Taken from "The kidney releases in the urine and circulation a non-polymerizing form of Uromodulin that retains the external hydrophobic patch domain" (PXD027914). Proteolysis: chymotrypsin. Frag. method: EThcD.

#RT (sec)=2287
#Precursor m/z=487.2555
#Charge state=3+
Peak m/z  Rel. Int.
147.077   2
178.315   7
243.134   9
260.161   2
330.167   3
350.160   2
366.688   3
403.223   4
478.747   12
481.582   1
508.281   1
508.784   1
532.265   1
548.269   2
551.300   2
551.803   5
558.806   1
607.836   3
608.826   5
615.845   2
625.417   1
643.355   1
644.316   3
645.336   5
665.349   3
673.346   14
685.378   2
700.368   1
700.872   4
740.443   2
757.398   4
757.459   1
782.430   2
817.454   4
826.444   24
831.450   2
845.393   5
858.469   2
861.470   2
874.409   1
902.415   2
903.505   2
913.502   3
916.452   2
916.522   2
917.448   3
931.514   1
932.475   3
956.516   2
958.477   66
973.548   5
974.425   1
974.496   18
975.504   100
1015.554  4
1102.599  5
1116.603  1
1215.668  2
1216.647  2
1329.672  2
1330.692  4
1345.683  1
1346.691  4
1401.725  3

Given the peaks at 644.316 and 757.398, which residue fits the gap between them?
For a gap of 113.082, the match is leucine or isoleucine (L/I), with residue mass 113.084.

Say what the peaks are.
{"615.845": "y10++", "644.316": "z5", "757.398": "z6", "913.502": "z7", "607.836": "z10++", "1329.672": "z11", "665.349": "z11++", "956.516": "b8", "548.269": "c5", "817.454": "c7", "973.548": "c8", "1102.599": "c9", "551.803": "c9++", "1216.647": "c10", "608.826": "c10++", "243.134": "y2-H2O", "1015.554": "z8+H", "1116.603": "z9+H", "1215.668": "z10+H", "1330.692": "z11+H", "782.430": "b7-H2O", "481.582": "precursor-NH3+++"}

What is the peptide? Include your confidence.
NDVTTRLRENEL 99%

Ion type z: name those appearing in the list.
z5, z6, z7, z10 and z11.

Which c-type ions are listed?
c5, c7, c8, c9 and c10.

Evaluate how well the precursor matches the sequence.
Error +1.4 ppm vs. calculated m/z 487.2548.

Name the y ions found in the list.
y10.